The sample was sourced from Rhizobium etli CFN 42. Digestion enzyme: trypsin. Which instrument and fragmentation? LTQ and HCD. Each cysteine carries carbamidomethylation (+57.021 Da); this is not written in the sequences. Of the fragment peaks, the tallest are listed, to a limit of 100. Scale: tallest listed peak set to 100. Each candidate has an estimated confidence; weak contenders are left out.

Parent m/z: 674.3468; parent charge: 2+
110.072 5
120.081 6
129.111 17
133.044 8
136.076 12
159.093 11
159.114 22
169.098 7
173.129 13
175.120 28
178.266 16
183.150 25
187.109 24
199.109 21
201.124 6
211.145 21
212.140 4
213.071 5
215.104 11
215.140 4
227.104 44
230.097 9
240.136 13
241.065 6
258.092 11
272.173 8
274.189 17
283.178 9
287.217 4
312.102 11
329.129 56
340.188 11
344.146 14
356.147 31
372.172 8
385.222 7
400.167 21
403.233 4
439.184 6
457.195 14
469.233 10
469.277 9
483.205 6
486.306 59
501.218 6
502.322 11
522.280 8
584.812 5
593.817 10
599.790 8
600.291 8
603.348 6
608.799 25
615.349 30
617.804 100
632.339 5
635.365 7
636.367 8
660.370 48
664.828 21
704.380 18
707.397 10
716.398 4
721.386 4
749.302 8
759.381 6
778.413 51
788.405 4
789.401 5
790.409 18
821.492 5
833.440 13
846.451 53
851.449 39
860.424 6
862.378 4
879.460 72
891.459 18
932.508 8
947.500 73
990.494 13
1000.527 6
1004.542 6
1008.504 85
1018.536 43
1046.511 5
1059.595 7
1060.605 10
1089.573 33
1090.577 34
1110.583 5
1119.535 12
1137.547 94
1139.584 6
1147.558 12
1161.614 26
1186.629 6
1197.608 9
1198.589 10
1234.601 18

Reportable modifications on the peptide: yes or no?
No modification to report.

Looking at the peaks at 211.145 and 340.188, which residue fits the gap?
The observed gap, 129.043, agrees with the residue mass of glutamate (E), 129.043.

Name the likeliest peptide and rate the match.
LPEETYEPLTR [very strong]

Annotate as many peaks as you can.
y1	175.120
y4	486.306
y5	615.349
y6	778.413
y7	879.460
y8	1008.504
y9	1137.547
y10	1234.601
y10(2+)	617.804
b2	211.145
b3	340.188
b4	469.233
y4-NH3	469.277
y8-H2O	990.494
y9-H2O	1119.535
y10-H2O(2+)	608.799
a2	183.150
internal-PEE	356.147
internal-PEET	457.195
internal-PEETYE	749.302
imm. Y	136.076
Further peaks fit a co-eluting peptide: RLDHIWSSSDLGPHLQR, 3+, precursor 673.02. Ions: b3 385.222, b4 522.280, b5 635.365, y6 707.397